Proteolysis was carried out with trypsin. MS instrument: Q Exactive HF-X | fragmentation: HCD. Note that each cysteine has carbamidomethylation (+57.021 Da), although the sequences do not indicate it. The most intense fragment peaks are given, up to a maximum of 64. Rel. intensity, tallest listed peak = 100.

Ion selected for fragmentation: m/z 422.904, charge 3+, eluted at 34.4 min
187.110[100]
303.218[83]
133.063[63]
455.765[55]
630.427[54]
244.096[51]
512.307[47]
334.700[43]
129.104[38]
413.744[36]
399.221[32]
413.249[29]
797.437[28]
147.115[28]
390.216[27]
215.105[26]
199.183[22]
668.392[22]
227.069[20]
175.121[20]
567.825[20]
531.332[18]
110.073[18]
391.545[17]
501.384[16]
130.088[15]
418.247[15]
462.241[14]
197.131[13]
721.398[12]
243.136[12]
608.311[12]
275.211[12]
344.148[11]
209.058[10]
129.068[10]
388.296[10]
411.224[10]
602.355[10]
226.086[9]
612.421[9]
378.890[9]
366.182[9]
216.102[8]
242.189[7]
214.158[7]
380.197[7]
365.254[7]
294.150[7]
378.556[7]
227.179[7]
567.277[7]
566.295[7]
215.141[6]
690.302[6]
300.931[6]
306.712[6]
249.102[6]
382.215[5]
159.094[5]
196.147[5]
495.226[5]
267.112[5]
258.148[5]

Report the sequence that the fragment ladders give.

The precursor sits at m/z 422.904 with charge 3+, so the neutral mass is 1265.690 Da.

Reading the y ions from the C-terminus, with water plus a proton (19.018) as the start:
y1 175.121: +156.103 = R
y2 303.218: +128.097 = K
y3 418.247: +115.029 = D
y4 531.332: +113.085 = L/I
y5 668.392: +137.060 = H
y6 797.437: +129.045 = E
From the last y ion to the intact peptide (MH+): 469.26 = a gap, left open

From these steps alone: <gap 469.26>EHLDKR. Mass does not tell L from I, so L stands for either.

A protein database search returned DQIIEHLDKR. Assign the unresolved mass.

The gap of 469.26 is DQII, calculated 469.254.
Its calculated mass is 1265.673 Da, and the precursor gives 1265.690.

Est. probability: 99%
Assignments: 110.073 [immonium H], 175.121 [y1], 199.183 [internal II-CO], 215.141 [internal IE-CO], 216.102 [a2], 226.086 [b2-H2O], 227.069 [b2-NH3], 227.179 [internal II], 243.136 [internal IE], 244.096 [b2], 249.102 [internal EH-H2O], 267.112 [internal EH], 303.218 [y2], 334.700 [y5²⁺], 366.182 [internal HLD], 380.197 [internal IEH], 390.216 [y6-H2O²⁺], 399.221 [y6²⁺], 418.247 [y3], 455.765 [y7²⁺], 495.226 [internal EHLD], 512.307 [y8²⁺], 531.332 [y4], 567.825 [y9-NH3²⁺], 668.392 [y5], 797.437 [y6]